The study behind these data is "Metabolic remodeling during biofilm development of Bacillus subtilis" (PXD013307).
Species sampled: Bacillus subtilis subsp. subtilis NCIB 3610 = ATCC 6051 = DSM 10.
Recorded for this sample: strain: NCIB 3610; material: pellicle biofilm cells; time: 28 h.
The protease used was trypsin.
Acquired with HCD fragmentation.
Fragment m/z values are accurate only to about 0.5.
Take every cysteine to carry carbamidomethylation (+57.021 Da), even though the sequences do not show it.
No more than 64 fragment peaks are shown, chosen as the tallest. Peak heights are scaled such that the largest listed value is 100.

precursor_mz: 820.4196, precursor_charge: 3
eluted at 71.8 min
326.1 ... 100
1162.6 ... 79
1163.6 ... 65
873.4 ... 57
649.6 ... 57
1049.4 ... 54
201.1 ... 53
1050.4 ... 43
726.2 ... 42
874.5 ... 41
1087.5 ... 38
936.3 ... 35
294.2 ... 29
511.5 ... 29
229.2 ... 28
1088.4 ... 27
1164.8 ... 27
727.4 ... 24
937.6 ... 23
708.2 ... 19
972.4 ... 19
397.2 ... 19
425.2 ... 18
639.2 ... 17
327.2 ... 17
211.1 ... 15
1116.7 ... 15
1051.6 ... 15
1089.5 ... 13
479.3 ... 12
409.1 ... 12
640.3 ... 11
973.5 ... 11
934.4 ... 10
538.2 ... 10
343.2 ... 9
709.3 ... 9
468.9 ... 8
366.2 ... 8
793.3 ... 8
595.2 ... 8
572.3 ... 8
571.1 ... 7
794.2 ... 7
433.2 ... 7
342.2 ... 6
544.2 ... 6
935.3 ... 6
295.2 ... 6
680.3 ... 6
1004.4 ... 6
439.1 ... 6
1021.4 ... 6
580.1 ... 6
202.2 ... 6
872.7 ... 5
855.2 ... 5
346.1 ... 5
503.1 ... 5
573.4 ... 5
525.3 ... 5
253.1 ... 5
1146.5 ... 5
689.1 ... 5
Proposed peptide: DILNDIHDILPLDVFSTEDFK (0.99)
Molecular formula: C112H171N25O37; Theoretical neutral mass: 2458.2268 Da; Precursor mass error: +4.1 ppm; Explained intensity: 65%; Bond coverage: 14 of 20; Precursor neutral mass: 2458.237 Da; Residues whose order the peaks leave open: D1-I2, N4-D5, I6-D8, P11-L12, F20-K21
Peak labels: 294.2 = y2 | 409.1 = y3 | 538.2 = y4 | 639.2 = y5 | 726.2 = y6 | 873.4 = y7 | 972.4 = y8 | 1087.5 = y9 | 544.2 = y9²⁺ | 649.6 = y11²⁺ | 229.2 = b2 | 342.2 = b3 | 571.1 = b5 | 936.3 = b8 | 468.9 = b8²⁺ | 1049.4 = b9 | 525.3 = b9²⁺ | 1162.6 = b10 | 708.2 = y6-H2O | 211.1 = b2-H2O | 439.1 = b4-NH3 | 201.1 = a2 | 709.3 = y6-H2O 13C | 727.4 = y6 13C | 874.5 = y7 13C | 973.5 = y8 13C | 1050.4 = b9 13C | 1088.4 = y9 13C | 1163.6 = b10 13C